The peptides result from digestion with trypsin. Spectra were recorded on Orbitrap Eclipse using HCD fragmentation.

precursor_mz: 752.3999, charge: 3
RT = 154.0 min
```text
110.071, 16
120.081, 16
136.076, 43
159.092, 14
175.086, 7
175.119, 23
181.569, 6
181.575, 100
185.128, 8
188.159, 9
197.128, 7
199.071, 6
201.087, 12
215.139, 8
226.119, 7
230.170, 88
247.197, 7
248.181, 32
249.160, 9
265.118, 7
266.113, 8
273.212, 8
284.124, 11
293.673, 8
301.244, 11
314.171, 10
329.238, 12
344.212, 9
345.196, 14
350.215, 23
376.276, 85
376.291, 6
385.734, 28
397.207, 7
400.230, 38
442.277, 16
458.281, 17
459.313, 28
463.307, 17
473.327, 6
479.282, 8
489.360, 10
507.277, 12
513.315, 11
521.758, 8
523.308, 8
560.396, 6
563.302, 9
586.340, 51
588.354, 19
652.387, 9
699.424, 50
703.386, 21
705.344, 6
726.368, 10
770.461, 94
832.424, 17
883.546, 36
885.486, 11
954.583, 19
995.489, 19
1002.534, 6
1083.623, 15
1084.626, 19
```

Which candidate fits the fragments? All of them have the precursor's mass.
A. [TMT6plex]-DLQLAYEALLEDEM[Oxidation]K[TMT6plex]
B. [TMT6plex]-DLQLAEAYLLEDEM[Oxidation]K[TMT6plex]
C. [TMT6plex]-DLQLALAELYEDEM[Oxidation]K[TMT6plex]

Answer C: [TMT6plex]-DLQLALAELYEDEM[Oxidation]K[TMT6plex].

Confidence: 0.99
Assigned peaks: imm. Y (136.076), whole tag (230.170), int(LAE) (314.171), b1 (345.196), y1 (376.276), b2 (458.281), y2-CH4SO (459.313), y2 (523.308), b3 (586.340), y3-CH4SO (588.354), b4 (699.424), y4-CH4SO (703.386), b5 (770.461), y5-CH4SO (832.424), b6 (883.546), b7 (954.583), y6-CH4SO (995.489), b8 (1083.623), b8 13C (1084.626)